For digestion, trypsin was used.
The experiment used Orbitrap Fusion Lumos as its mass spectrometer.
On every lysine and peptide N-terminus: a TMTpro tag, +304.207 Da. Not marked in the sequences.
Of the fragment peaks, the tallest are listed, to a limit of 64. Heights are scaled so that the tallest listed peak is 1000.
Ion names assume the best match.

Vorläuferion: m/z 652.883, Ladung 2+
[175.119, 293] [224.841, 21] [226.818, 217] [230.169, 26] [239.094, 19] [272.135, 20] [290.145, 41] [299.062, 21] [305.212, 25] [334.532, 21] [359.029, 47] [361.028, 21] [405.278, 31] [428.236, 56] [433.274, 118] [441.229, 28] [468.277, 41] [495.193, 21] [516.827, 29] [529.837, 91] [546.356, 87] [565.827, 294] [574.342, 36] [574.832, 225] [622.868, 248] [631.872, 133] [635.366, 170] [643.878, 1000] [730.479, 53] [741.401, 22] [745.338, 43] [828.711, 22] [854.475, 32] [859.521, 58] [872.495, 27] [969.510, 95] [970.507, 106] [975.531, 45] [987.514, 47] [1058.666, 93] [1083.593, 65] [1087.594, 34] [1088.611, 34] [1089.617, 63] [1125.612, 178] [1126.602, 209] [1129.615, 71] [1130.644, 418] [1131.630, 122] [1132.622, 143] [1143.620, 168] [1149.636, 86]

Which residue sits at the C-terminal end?
Arginine, written R.

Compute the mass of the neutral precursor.
Subtract 1.00728 from the m/z and multiply the result by 2: 1303.751 Da.

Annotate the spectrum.
m/z 175.119: y1
m/z 290.145: y2
m/z 872.495: y7
m/z 433.274: b1
m/z 546.356: b2
m/z 730.479: b4
m/z 859.521: b5
m/z 1130.644: b7
m/z 565.827: b7++
m/z 272.135: y2-H2O
m/z 428.236: y3-H2O
m/z 741.401: y6-H2O
m/z 854.475: y7-H2O
m/z 405.278: a1
m/z 643.878: precursor-H2O++
m/z 305.212: whole tag

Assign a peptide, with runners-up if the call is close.
1. QLLAERDR | highly likely, 95%

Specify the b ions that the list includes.
b1, b2, b4, b5 and b7.